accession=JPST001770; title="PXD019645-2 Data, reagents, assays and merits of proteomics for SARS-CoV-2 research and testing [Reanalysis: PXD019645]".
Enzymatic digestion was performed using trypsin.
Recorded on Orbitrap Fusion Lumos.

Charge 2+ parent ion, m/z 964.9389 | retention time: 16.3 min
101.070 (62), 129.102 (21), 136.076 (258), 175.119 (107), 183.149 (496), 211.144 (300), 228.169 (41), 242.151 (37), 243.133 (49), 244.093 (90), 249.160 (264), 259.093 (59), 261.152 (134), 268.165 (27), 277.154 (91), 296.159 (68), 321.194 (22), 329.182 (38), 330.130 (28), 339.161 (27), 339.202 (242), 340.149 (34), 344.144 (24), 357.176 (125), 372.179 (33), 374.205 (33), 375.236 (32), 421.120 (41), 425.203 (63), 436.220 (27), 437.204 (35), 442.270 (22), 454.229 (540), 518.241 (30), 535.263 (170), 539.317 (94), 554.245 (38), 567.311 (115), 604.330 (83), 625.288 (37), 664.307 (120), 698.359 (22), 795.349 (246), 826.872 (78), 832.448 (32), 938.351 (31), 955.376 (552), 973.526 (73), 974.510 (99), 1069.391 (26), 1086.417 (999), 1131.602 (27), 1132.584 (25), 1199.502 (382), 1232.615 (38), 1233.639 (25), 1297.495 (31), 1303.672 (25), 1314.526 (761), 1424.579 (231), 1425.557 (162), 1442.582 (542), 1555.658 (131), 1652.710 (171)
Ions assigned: 175.12 = y1 | 375.24 = y3 | 535.26 = y4 | 664.31 = y5 | 795.35 = y6 | 955.38 = y7 | 1086.42 = y8 | 1199.50 = y9 | 1314.53 = y10 | 1442.58 = y11 | 1555.66 = y12 | 1652.71 = y13 | 826.87 = y13++ | 277.15 = b2 | 374.21 = b3 | 974.51 = b8 | 518.24 = y4-NH3 | 938.35 = y7-NH3 | 1069.39 = y8-NH3 | 1297.50 = y10-NH3 | 1424.58 = y11-H2O | 1425.56 = y11-NH3 | 249.16 = a2 | 183.15 = LP-CO internal | 211.14 = LP internal | 242.15 = LQ internal | 244.09 = QD internal | 339.20 = PLQ internal | 357.18 = LQD internal | 421.12 = C[+57.0215]ME internal | 454.23 = PLQD internal | 567.31 = PLQDI internal | 101.07 = imm Q | 136.08 = imm Y
Ranking:
1) YLPLQDIMC[+57.0215]MEC[+57.0215]LSR	99%
Calculated monoisotopic mass: 1927.8664 Da
Error: -1.7 ppm
Intensity explained: 86%
Cleavages seen: 12 of 14
Order not shown by the fragments: Y1-L2, L13-S14